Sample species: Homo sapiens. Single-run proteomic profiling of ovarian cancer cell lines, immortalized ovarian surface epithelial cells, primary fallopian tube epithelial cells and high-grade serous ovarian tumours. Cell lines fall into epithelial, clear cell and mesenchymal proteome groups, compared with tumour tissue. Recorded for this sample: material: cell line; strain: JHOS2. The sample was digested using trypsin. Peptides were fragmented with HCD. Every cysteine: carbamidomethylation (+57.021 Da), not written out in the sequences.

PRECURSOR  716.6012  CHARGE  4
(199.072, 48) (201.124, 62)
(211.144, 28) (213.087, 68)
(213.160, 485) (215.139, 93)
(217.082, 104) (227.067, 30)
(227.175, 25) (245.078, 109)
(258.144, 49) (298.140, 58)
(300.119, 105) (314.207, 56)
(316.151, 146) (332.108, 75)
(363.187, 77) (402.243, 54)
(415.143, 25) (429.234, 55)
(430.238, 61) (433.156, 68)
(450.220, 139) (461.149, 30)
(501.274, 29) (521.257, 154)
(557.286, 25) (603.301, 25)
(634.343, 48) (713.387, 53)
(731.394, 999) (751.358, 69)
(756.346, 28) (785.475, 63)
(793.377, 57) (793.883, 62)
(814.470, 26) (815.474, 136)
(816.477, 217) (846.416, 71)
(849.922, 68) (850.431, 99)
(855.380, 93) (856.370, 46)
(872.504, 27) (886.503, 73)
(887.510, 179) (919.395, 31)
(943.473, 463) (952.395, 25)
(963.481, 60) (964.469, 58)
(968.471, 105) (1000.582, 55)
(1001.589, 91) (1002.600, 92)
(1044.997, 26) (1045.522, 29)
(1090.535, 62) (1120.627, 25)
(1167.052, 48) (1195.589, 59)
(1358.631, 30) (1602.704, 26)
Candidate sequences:
- VLTSEDEYNLLSDRHFPDPLASSEK at M+1 (good)
Intensity explained: 68% | Source protein: Protein Niban 1 (NIBAN1, Q9BZQ8) | Organism: Homo sapiens | Measured neutral mass: 2862.376 Da (M+1 peak)
Ion assignments: 199.07 -> int(SE-H2O), 201.12 -> int(LS), 211.14 -> int(PL), 213.09 -> int(PD), 213.16 -> b2, 215.14 -> int(LT), 217.08 -> int(SE), 227.07 -> int(ED-H2O), 227.18 -> int(LL), 245.08 -> int(ED), 258.14 -> y2-H2O, 298.14 -> int(LSD-H2O), 314.21 -> b3, 316.15 -> int(LSD), 332.11 -> int(SED), 363.19 -> y3, 429.23 -> int(LLSD), 433.16 -> int(TSED), 450.22 -> y4, 461.15 -> int(SEDE), 521.26 -> y5, 634.34 -> y6, 713.39 -> y7-H2O, 731.39 -> y7, 756.35 -> b7-H2O, 793.38 -> y14^2, 793.88 -> y14^2 iso1, 846.42 -> y8, 849.92 -> y15^2, 919.40 -> b8-H2O, 943.47 -> y9, 963.48 -> y17^2, 1090.54 -> y10, 1167.05 -> y20^2, 1358.63 -> b24^2